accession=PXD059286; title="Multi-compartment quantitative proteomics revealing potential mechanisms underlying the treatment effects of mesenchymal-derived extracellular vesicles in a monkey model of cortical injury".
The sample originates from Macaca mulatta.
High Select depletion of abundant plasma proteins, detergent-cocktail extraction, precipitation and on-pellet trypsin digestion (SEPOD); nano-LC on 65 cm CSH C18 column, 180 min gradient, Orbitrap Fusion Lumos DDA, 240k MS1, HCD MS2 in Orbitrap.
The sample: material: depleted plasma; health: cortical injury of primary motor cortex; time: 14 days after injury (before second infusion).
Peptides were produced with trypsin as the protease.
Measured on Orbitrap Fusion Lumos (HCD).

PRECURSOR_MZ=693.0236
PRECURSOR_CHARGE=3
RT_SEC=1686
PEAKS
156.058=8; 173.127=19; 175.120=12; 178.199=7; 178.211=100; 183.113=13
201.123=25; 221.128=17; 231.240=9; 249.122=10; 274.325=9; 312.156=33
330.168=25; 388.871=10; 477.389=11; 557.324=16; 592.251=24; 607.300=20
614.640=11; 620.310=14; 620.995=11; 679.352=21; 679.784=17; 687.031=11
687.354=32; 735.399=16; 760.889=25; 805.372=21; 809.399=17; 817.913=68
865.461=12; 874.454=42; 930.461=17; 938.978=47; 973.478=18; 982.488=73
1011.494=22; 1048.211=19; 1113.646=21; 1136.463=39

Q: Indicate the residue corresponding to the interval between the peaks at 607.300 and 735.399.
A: The gap equals 128.099 and corresponds to lysine (K), which has a residue mass of 128.095.

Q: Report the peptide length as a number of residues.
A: It has 18 residues.

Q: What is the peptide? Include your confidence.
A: LSEINYEDHKLKSGTNTK (prob. 0.99)

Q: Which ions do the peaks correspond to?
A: a2 173.127, b2-H2O 183.113, b2 201.123, b3-H2O 312.156, b3 330.168, y10^2 557.324, y6 607.300, y12^2 679.352, precursor-H2O^3 687.031, precursor-NH3^3 687.354, y7 735.399, y13^2 760.889, y14-NH3^2 809.399, y14^2 817.913, y15-H2O^2 865.461, y15^2 874.454, y16-NH3^2 930.461, y16^2 938.978, y17-H2O^2 973.478, y17^2 982.488, y10 1113.646